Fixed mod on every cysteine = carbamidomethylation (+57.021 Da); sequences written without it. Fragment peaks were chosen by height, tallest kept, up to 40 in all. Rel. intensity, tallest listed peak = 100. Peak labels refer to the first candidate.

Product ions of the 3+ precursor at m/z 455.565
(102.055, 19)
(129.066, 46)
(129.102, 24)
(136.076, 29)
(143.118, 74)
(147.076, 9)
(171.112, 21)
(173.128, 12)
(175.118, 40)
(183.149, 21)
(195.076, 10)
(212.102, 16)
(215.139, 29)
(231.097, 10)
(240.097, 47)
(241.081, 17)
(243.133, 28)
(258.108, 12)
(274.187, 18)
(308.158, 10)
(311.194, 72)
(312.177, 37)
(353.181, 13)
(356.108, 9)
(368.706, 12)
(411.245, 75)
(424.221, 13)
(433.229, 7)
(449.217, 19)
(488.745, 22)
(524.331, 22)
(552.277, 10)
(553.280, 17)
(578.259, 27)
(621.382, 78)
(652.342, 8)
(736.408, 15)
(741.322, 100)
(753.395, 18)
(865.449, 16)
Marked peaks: 621.38 [y5]; 411.25 [y3]; 311.19 [y5^2]; 240.10 [b2-H2O]; 175.12 [y1]; 312.18 [y2]; 215.14 [internal LE-CO]; 243.13 [internal LE]; 488.75 [y8-H2O^2]; 524.33 [y4]; 102.06 [a1]; 241.08 [b2-NH3]; 865.45 [y7]; 736.41 [y6]; 424.22 [y7-H2O^2]; 353.18 [b3-H2O]; 368.71 [y6^2]; 258.11 [b2]; 433.23 [y7^2]
Assignment: EQLEEDPIVHR
Certainty: confident
Mods: none; Molecular formula: C58H93N17O21; Explained intensity: 53%; Residues whose order the peaks leave open: E1-Q2, L3-E4

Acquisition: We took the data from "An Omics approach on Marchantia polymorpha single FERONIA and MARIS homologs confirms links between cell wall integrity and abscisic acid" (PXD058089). The specimen is from Marchantia polymorpha. Sample conditions: run type: fraction series; material: thallus with rhizoids; pooled conditions: Tak-1, Tak-2, Mpfer-1, Mpmri-1; extract: strong cation exchange fractionation; fraction: SCX fraction 6. The digestion used trypsin. Instrument: Q Exactive Plus (fragmentation by HCD).